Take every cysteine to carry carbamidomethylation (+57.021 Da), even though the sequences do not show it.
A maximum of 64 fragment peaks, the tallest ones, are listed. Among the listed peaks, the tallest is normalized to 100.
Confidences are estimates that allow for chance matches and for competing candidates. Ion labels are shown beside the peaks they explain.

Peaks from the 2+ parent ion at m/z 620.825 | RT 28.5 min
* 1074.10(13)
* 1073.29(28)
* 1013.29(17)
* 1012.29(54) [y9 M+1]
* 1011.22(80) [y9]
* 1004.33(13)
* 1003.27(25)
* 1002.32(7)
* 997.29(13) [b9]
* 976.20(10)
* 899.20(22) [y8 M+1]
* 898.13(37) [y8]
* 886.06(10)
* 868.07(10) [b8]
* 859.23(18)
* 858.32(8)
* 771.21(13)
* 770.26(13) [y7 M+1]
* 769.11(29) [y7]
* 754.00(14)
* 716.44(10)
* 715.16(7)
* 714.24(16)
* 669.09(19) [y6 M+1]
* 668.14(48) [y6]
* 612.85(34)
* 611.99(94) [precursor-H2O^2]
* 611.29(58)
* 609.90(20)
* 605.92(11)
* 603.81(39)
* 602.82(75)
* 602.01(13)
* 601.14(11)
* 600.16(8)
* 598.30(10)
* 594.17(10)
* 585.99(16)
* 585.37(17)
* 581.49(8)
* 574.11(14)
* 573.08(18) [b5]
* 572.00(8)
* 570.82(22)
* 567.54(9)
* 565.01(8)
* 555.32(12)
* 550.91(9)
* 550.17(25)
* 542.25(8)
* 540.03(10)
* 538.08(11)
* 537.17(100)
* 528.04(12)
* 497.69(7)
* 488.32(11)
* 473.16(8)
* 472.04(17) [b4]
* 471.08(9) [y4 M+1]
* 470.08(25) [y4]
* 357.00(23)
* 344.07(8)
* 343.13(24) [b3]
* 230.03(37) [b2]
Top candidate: TQLETPTPEPK, 99%
Mods: none
Calculated monoisotopic mass: 1239.6347 Da
Intensity explained: 39%
Precursor neutral mass: 1239.635 Da
Order taken from the database: T1-Q2, P6-T7, P10-K11

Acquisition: Protease used: trypsin. The fragments were produced by CID. Expect fragment mass errors of up to 0.5 m/z.